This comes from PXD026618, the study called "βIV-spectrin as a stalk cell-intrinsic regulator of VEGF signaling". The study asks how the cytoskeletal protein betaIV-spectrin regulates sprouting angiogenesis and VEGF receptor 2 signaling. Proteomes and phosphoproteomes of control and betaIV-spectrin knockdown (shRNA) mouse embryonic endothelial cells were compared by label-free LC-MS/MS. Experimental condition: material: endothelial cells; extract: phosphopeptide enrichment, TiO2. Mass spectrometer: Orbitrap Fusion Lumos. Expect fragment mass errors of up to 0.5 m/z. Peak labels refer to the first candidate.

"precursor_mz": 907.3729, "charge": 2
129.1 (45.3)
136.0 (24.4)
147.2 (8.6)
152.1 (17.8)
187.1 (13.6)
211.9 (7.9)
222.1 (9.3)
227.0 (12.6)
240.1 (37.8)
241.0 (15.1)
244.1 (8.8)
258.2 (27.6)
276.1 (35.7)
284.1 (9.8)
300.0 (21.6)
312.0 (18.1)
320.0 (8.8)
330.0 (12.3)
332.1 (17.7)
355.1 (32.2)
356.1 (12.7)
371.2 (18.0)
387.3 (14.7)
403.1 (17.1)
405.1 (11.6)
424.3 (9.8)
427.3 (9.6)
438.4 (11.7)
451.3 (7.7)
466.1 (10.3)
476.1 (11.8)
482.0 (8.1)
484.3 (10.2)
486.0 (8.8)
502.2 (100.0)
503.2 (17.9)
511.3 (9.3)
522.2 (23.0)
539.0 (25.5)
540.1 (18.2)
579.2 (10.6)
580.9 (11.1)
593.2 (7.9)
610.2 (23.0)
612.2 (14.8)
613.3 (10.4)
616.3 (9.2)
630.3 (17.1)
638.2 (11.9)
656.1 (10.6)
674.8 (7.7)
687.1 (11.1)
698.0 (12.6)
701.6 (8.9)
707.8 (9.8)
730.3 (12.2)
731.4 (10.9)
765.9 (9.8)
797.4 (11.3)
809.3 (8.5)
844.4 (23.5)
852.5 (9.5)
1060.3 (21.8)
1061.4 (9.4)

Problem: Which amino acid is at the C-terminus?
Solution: K (lysine).

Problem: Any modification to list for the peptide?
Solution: Yes - phosphorylation on S4.

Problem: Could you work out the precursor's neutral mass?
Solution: Applying (m/z − 1.00728) × 2 yields 1812.731 Da.

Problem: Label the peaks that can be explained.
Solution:
- y4, 502.2
- y1-H2O, 129.1
- b2-H2O, 240.1
- y2, 276.1
- b3-H2O, 355.1
- y7, 844.4
- y9, 1060.3
- b4, 540.1
- y4 M+1, 503.2
- y5, 630.3
- y5-H2O, 612.2
- y3, 405.1
- b6-H3PO4, 656.1
- y9 M+1, 1061.4
- y1, 147.2

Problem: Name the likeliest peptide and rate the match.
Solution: EQDS(+79.97)DVSEDVKPEEK, fairly confident, 95%

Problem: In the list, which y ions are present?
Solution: y1, y2, y3, y4, y5, y7 and y9.

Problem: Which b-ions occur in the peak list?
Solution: b4.

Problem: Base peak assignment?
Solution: The ion at m/z 502.2 is y4, corresponding to the last 4 residues (PEEK), charge 1+.